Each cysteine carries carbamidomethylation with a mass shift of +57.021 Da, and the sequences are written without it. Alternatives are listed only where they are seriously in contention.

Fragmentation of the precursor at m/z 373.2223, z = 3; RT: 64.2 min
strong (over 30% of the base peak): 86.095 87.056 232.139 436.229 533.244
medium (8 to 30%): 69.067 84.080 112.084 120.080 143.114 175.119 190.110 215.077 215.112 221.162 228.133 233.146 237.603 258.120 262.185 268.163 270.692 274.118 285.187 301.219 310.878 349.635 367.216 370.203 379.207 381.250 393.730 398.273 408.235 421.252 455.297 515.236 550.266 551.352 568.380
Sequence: (carb)-IKIGINGFGR (0.45); else IK(carb)IGINGFGR (0.45)
These differ only in where the modification sits.
Measured neutral mass: 1116.645 Da
Ion assignments (first sequence): 84.080 imm K-NH3, 86.095 imm L/I, 87.056 imm N, 120.080 imm F, 175.119 y1, 190.110 y3^2, 215.112 y2-NH3, 228.133 internal IN, 232.139 y2, 268.163 b2-NH3, 285.187 b2, 367.216 precursor-H2O^3, 379.207 y3, 381.250 b3-NH3, 398.273 b3, 436.229 y4, 455.297 b4, 533.244 y5-NH3, 550.266 y5, 551.352 b5-NH3, 568.380 b5

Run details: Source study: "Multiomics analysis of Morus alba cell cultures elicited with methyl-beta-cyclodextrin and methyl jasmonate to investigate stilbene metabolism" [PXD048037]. The sample originates from Morus alba. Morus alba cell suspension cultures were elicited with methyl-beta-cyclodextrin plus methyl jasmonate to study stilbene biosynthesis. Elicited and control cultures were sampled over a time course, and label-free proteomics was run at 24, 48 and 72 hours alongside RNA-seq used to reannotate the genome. The proteins were cleaved with trypsin. The measurements used 6550 iFunnel Q-TOF LC/MS as the mass spectrometer and CID for fragmentation.